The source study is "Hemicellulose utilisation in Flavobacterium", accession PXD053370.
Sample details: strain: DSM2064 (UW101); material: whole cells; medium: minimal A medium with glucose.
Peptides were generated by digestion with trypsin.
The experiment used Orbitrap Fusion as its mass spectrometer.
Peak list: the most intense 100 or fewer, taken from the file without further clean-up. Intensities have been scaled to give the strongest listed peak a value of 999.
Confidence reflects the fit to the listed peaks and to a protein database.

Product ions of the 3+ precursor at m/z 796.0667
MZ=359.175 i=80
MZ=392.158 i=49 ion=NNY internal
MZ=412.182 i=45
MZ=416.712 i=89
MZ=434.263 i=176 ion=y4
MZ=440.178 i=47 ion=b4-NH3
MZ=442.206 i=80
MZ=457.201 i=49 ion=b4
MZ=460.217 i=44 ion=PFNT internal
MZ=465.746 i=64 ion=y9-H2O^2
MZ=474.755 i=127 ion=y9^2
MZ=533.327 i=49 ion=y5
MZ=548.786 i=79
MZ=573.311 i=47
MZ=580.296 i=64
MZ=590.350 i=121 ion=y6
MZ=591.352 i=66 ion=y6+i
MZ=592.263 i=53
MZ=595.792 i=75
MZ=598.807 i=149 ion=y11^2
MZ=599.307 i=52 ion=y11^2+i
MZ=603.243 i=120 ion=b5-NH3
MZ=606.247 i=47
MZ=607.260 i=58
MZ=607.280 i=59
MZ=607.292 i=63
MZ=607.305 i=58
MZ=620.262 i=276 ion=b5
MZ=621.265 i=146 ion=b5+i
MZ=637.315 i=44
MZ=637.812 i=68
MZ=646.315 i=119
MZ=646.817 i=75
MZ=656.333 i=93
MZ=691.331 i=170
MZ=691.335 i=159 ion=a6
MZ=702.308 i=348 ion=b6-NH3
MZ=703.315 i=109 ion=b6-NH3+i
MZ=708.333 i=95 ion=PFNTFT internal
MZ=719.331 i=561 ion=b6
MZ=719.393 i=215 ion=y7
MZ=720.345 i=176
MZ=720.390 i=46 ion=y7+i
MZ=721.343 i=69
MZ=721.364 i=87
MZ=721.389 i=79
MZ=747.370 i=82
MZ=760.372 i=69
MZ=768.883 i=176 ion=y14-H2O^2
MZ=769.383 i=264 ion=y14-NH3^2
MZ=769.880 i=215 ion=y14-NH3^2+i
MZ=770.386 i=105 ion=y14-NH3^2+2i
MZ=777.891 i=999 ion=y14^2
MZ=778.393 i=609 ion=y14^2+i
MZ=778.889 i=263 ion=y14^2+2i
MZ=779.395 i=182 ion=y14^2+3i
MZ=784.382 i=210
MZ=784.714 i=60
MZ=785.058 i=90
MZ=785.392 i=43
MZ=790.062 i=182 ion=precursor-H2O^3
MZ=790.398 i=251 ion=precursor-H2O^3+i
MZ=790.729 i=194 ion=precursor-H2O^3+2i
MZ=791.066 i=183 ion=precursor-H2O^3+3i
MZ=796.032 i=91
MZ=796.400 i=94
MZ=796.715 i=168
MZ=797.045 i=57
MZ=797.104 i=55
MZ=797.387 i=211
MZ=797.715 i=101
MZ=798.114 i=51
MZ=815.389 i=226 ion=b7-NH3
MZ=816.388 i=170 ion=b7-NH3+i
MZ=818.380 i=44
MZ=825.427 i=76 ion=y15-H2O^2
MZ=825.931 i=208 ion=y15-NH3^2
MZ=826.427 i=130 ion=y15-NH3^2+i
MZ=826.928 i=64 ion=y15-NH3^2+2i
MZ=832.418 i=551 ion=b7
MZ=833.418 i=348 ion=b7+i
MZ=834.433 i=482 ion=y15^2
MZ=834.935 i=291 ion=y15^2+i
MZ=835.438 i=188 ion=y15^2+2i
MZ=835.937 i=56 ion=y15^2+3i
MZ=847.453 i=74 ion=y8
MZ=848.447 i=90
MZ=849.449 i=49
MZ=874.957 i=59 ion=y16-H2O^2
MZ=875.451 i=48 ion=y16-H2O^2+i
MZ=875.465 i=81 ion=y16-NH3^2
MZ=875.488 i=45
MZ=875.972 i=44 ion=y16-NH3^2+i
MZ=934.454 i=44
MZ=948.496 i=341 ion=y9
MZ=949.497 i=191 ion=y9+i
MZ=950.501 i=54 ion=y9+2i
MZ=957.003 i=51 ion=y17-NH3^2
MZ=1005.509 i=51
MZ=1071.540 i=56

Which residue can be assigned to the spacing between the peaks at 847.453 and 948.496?
The interval measures 101.043 and matches threonine (T), residue mass 101.048.

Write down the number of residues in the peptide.
The peptide has 21 residues.

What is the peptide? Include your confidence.
LDNNYVLPFNTFTQEGVTVSK
Reliability: firm, 99%
Alternative assignments: none in contention

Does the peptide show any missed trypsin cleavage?
Zero missed sites.

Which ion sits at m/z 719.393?
The peak at m/z 719.393 is y7: the last 7 residues (EGVTVSK), charge 1+.

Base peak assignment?
Assignment for m/z 777.891: y14^2, i.e. the last 14 residues (PFNTFTQEGVTVSK), charge 2+.

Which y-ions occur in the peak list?
y4, y5, y6, y7, y8, y9, y11, y14 and y15.